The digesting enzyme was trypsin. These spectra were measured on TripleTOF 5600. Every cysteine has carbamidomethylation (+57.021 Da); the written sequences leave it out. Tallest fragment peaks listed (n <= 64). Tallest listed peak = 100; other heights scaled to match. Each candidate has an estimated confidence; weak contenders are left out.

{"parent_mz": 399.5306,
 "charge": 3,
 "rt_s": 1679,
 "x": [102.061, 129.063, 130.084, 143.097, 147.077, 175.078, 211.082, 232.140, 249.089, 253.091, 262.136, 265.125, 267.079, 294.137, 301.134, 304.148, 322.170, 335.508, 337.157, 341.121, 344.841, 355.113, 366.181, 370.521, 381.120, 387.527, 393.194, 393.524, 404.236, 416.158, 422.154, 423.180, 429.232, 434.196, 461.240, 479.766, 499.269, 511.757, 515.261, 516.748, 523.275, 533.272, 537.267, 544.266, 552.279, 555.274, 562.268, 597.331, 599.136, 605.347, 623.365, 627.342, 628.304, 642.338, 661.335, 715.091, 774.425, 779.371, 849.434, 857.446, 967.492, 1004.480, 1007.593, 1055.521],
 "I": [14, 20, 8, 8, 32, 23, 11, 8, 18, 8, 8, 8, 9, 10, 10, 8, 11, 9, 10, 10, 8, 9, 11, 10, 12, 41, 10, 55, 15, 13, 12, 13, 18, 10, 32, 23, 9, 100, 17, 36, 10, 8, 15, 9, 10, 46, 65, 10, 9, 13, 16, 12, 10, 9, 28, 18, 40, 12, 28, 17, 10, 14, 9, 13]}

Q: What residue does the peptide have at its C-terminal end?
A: Lysine (K)

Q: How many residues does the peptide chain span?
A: Residue count: 10.

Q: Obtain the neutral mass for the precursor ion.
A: 1195.570 Da [(m/z − 1.00728) × 3].

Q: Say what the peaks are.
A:
  147.077 a2
  322.170 y5-H2O++
  370.521 y9+++
  393.524 p-H2O+++
  416.158 internal-HYD
  429.232 y7-CH4SO++
  461.240 y7++
  511.757 y8++
  523.275 y9-CH4SO++
  555.274 y9++
  562.268 y4
  661.335 y5
  774.425 y6

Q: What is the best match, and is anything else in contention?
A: SSTM(ox)LVHYDK
Assignment confidence: confident, 99%
Not ruled out: nothing close